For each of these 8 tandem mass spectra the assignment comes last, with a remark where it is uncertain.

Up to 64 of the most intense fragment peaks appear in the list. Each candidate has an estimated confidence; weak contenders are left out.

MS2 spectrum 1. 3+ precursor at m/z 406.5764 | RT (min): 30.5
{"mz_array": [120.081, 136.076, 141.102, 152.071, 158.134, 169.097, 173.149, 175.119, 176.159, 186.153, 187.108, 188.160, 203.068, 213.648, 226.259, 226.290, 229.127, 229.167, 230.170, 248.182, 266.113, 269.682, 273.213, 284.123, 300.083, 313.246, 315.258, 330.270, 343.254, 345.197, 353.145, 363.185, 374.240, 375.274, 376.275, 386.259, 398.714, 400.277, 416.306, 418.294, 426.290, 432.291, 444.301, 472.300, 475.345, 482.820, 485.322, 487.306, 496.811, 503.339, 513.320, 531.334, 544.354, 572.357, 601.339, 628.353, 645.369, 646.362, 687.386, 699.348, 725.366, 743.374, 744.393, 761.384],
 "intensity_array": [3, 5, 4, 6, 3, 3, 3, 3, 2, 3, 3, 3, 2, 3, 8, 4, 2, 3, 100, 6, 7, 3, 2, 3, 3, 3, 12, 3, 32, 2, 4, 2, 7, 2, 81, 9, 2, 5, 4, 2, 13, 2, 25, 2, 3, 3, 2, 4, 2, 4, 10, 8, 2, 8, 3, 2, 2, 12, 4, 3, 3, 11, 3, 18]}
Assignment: unassigned

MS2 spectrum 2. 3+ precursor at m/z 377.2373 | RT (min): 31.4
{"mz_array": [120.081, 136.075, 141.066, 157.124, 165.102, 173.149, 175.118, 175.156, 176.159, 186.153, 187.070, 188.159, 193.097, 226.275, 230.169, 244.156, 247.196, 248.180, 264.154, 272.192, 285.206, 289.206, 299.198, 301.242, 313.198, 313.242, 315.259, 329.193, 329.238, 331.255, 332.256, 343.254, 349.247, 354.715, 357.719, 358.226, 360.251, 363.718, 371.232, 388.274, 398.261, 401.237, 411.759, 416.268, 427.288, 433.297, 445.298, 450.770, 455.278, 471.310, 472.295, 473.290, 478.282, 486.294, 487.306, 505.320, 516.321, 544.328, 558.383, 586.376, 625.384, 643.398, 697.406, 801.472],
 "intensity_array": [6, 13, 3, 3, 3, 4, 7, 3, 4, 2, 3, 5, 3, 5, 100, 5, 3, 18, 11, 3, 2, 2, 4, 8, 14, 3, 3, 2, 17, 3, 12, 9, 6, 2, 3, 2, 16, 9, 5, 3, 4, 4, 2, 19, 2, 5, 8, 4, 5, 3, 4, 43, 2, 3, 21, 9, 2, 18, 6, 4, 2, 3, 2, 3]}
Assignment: [TMT6plex]-VSGLGE[Dehydrated]K[TMT6plex] [more likely than not]
Peak annotations: [(230.169, "whole tag"), (244.156, "y2^2+"), (264.154, "y3-NH3^2+"), (301.242, "a1"), (329.238, "b1"), (357.719, "y5^2+"), (371.232, "precursor-H2O^3+"), (388.274, "a2"), (398.261, "b2-H2O"), (401.237, "y6^2+"), (416.268, "b2"), (445.298, "a3"), (455.278, "b3-H2O"), (473.290, "b3"), (487.306, "y2"), (544.328, "y3"), (558.383, "a4"), (586.376, "b4"), (625.384, "b5-H2O"), (643.398, "b5"), (697.406, "y5-NH3"), (801.472, "y6")]

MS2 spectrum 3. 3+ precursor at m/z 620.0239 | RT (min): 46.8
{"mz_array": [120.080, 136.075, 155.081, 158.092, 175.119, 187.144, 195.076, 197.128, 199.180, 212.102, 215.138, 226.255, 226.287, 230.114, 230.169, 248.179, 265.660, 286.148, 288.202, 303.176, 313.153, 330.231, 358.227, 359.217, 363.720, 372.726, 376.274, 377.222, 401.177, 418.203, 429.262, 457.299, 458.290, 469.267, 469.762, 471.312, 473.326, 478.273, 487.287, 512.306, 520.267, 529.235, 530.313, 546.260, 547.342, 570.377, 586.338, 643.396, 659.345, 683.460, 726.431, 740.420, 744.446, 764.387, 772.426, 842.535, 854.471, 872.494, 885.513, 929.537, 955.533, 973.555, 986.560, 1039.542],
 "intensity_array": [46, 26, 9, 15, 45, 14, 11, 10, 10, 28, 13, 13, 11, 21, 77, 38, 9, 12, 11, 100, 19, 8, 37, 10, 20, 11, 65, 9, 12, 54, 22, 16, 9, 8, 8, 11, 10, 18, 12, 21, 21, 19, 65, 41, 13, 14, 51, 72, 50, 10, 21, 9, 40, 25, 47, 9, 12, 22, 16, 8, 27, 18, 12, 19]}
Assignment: [TMT6plex]-QATLTQTLLIQN[Deamidated]GAR [almost certain]
Peak annotations: [(158.092, "y1-NH3"), (175.119, "y1"), (187.144, "TL-CO internal"), (197.128, "TL-H2O internal"), (212.102, "TQ-H2O internal"), (215.138, "TL internal"), (230.114, "TQ internal"), (230.169, "whole tag"), (286.148, "y3-NH3"), (303.176, "y3"), (330.231, "a1"), (358.227, "b1"), (401.177, "y4-NH3"), (418.203, "y4"), (429.262, "b2"), (512.306, "b3-H2O"), (529.235, "y5-NH3"), (530.313, "b3"), (546.260, "y5"), (643.396, "b4"), (659.345, "y6"), (726.431, "b5-H2O"), (744.446, "b5"), (772.426, "y7"), (872.494, "b6"), (885.513, "y8"), (955.533, "b7-H2O"), (973.555, "b7"), (986.560, "y9")]

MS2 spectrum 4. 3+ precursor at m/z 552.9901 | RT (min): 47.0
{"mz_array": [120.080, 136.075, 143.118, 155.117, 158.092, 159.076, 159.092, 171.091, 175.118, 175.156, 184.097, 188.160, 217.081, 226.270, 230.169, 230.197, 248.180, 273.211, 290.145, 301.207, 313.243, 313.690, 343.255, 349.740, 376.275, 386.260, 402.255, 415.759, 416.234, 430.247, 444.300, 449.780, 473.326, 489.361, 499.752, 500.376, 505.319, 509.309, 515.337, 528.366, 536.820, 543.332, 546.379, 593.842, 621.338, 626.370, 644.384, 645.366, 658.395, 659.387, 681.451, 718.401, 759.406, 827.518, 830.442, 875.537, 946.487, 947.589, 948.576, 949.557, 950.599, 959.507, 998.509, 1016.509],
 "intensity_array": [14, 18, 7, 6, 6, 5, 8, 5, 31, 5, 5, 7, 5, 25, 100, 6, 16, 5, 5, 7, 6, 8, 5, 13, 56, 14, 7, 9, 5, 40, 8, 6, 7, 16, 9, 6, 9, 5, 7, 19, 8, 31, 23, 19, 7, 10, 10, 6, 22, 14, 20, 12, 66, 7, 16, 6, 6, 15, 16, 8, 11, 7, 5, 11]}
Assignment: not identified

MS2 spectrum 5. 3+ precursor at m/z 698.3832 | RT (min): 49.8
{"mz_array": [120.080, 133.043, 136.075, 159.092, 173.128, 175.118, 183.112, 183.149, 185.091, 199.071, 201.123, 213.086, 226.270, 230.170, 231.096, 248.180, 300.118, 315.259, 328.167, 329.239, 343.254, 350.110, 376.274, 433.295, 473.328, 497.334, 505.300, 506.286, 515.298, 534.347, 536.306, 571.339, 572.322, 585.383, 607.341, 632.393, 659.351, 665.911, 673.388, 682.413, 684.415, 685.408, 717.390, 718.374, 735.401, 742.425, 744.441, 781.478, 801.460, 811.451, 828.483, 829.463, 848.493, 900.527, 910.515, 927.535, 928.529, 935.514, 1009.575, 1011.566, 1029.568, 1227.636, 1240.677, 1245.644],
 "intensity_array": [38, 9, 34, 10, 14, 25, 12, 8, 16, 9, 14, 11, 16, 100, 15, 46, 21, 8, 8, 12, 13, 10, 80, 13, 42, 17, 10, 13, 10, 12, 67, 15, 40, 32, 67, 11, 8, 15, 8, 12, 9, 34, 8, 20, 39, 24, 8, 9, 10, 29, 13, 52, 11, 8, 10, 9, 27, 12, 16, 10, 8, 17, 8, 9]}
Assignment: [TMT6plex]-VN[Deamidated]QIGSVTESIQAC[Carbamidomethyl]K[TMT6plex] [more likely than not]; alternatively [TMT6plex]-VNQ[Deamidated]IGSVTESLQAC[Carbamidomethyl]K[TMT6plex] [less likely]; alternatively [TMT6plex]-VNQ[Deamidated]IGSVTESIQAC[Carbamidomethyl]K[TMT6plex] [less likely]
Peak annotations under the best match: [(133.043, "immonium C(cam)"), (173.128, "VT-CO internal"), (183.112, "VT-H2O internal"), (201.123, "VT internal"), (213.086, "TE-H2O internal"), (230.170, "whole tag"), (231.096, "TE internal"), (329.239, "b1"), (376.274, "y1"), (536.306, "y2"), (572.322, "b3"), (607.341, "y3"), (685.408, "b4"), (717.390, "y4-H2O"), (718.374, "y4-NH3"), (735.401, "y4"), (742.425, "b5"), (801.460, "a6"), (811.451, "b6-H2O"), (829.463, "b6"), (848.493, "y5"), (900.527, "a7"), (910.515, "b7-H2O"), (928.529, "b7"), (935.514, "y6"), (1011.566, "b8-H2O"), (1029.568, "b8"), (1227.636, "b10-H2O"), (1245.644, "b10")]

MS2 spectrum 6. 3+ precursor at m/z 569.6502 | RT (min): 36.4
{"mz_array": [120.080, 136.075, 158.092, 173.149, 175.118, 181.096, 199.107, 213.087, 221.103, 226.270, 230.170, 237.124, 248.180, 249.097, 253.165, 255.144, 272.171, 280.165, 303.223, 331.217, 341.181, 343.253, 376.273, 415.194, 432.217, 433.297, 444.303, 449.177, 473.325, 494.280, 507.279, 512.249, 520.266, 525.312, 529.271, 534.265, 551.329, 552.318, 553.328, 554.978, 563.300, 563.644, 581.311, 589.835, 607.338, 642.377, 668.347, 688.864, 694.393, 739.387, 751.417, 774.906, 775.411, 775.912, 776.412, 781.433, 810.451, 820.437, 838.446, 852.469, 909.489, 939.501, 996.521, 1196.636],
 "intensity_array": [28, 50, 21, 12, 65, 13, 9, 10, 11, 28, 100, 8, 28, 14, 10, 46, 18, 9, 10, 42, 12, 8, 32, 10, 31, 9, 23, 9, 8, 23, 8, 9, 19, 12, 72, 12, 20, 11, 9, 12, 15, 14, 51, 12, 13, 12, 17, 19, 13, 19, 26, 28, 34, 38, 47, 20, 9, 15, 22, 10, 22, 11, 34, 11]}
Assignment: [TMT6plex]-TYSLGSALRPST[Dehydrated]SR [less likely]; alternatively [TMT6plex]-TYSLGSALRPS[Dehydrated]TSR [less likely]; alternatively [TMT6plex]-TYSLGSALRPSTS[Dehydrated]R [less likely]
Peak annotations under the best match: [(136.075, "immonium Y"), (158.092, "y1-NH3"), (175.118, "y1"), (230.170, "whole tag"), (303.223, "a1"), (331.217, "b1"), (415.194, "y4-NH3"), (432.217, "y4"), (494.280, "b2"), (507.279, "y10^2+"), (512.249, "y5-NH3"), (529.271, "y5"), (563.300, "b3-H2O"), (563.644, "precursor-H2O^3+"), (581.311, "b3"), (589.835, "b9^2+"), (607.338, "y12^2+"), (668.347, "y6-NH3"), (688.864, "y13^2+"), (694.393, "b4"), (751.417, "b5"), (781.433, "y7-NH3"), (810.451, "a6"), (820.437, "b6-H2O"), (838.446, "b6"), (852.469, "y8-NH3"), (909.489, "b7"), (939.501, "y9-NH3"), (996.521, "y10-NH3"), (1196.636, "y12-NH3")]

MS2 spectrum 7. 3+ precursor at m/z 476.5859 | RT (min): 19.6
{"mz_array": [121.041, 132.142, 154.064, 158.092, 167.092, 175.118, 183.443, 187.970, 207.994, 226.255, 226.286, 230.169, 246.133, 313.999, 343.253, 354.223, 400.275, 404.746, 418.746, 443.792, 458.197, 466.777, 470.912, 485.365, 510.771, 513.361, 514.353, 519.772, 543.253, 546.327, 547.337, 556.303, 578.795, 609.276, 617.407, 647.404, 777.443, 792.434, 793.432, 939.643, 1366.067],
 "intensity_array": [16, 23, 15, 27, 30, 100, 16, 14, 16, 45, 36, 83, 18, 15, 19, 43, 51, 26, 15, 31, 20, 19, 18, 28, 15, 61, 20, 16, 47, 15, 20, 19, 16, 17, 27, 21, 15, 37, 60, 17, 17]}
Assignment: [TMT6plex]-LGIH[Carbamidomethyl]EDSTNR [more likely than not]
Peak annotations: [(158.092, "y1-NH3"), (175.118, "y1"), (230.169, "whole tag"), (343.253, "b1"), (354.223, "b4^2+"), (400.275, "b2"), (418.746, "b5^2+"), (458.197, "y7^2+"), (470.912, "precursor-NH3^3+"), (485.365, "a3"), (510.771, "b7-H2O^2+"), (513.361, "b3"), (519.772, "b7^2+"), (543.253, "y9^2+")]

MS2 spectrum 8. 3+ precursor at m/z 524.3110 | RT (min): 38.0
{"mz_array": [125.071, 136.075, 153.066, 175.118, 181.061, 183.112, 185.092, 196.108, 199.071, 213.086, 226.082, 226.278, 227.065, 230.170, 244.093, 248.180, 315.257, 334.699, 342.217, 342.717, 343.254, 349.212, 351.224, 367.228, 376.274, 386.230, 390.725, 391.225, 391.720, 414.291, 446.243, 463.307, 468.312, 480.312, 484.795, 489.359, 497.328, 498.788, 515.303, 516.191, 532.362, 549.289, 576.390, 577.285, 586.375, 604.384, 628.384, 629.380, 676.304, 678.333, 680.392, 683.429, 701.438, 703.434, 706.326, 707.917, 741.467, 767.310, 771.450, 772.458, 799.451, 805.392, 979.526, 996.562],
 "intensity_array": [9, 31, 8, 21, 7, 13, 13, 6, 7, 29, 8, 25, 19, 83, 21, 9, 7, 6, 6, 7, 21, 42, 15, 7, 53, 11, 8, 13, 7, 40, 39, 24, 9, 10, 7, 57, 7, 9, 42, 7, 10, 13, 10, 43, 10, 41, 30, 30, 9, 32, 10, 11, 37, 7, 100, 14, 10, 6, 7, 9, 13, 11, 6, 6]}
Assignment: [TMT6plex]-LATNT[Dehydrated]SAPDLK[TMT6plex] [about even]; alternatively [TMT6plex]-LATNTS[Dehydrated]APDLK[TMT6plex] [less likely]
Peak annotations under the best match: [(230.170, "whole tag"), (315.257, "a1"), (342.217, "y4-H2O^2+"), (343.254, "b1"), (351.224, "y4^2+"), (376.274, "y1"), (414.291, "b2"), (489.359, "y2"), (497.328, "b3-H2O"), (586.375, "y3-H2O"), (604.384, "y3"), (629.380, "b4"), (683.429, "y4-H2O"), (701.438, "y4"), (771.450, "a6"), (799.451, "b6")]

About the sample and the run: The sample was prepared from Homo sapiens. Conditions of this sample: strain: SaOS-2; material: osteosarcoma cells; tmt mix: MST4 overexpression and empty vector control, three replicates each. Proteolysis: trypsin. The fragmentation method was HCD, and the measurements were made on Orbitrap Fusion.